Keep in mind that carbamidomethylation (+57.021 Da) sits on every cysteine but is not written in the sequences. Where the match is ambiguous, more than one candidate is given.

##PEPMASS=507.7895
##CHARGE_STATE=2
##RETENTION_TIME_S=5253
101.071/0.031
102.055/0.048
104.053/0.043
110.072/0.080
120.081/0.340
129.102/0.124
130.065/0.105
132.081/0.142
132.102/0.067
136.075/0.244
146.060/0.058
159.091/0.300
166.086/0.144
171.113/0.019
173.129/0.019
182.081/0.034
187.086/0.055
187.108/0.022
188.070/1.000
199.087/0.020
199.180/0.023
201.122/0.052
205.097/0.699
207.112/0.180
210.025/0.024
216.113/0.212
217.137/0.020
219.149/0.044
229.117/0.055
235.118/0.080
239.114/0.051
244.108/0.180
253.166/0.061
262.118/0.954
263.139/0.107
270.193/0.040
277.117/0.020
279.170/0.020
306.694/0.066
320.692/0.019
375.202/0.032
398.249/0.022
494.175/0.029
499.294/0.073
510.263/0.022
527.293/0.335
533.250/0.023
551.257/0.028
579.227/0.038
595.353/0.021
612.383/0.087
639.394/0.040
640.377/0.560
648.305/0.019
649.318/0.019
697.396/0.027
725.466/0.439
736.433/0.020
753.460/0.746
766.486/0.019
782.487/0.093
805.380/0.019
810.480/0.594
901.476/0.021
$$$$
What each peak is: {"205.097": "y1", "262.118": "y2", "375.202": "y3", "270.193": "b2", "398.249": "b3", "527.293": "b4", "640.377": "b5", "320.692": "b5^2", "753.460": "b6", "810.480": "b7", "187.086": "y1-H2O", "244.108": "y2-H2O", "253.166": "b2-NH3", "510.263": "b4-NH3", "736.433": "b6-NH3", "499.294": "a4", "612.383": "a5", "725.466": "a6", "782.487": "a7", "171.113": "int. LG", "101.071": "imm. Q", "102.055": "imm. E", "159.091": "imm. W"}
Best candidate: LRQELLGW
Probability correct: 0.99
Mods: none
Theoretical neutral mass: 1013.5658 Da
Bonds covered: 6 of 7
Protein's organism: Homo sapiens
Measured neutral mass: 1013.564 Da
Residues the ladder does not order: L1-R2

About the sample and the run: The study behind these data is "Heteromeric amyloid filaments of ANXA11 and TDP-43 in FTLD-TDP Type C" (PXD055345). Organism of origin: Homo sapiens. Recorded for this sample: material: prefrontal cortex, sarkosyl-insoluble filament extract; clinical group: FTLD-TDP type C; extract: sarkosyl-insoluble, chymotrypsin digest; fraction: 1. enzyme=chymotrypsin. The spectra come from Q Exactive Plus, and fragmentation was by HCD.